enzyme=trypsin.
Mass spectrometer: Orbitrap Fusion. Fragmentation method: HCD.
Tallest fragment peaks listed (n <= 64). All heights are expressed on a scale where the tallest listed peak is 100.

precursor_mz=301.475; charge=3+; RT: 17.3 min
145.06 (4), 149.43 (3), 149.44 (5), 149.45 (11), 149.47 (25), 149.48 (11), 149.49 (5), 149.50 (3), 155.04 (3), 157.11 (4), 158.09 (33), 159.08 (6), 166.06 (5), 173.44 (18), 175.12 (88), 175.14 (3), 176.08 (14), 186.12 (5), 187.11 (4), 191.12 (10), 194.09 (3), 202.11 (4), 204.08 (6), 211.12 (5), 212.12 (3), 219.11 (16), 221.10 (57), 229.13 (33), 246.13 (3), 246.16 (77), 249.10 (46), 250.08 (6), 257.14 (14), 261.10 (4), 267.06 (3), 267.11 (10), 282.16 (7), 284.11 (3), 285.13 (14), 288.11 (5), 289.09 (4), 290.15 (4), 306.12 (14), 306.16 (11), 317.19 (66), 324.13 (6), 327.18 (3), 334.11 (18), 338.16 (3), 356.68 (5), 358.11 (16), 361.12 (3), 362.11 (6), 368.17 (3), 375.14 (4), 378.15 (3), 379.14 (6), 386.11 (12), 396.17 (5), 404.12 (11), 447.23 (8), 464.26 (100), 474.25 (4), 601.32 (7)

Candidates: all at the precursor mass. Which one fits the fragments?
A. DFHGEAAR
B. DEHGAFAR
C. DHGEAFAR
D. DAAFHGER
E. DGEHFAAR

The answer is E. Matched fragment ions of the b and y series: 3 for A, 3 for B, 3 for C, 1 for D and 5 for E.

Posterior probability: 0.99
Fragment matches:
  175.12 y1 +R
  246.16 y2 +A
  317.19 y3 +A
  464.26 y4 +F
  601.32 y5 +H
  157.11 y1-H2O
  158.09 y1-NH3
  229.13 y2-NH3
  447.23 y4-NH3
  356.68 y6-H2O++
  155.04 b2-H2O
  145.06 a2
  191.12 internal-FA-CO
  219.11 internal-FA
  249.10 internal-EH-H2O
  257.14 internal-HF-CO
  267.11 internal-EH
  285.13 internal-HF
  290.15 internal-FAA
  306.12 internal-GEH-H2O
  324.13 internal-GEH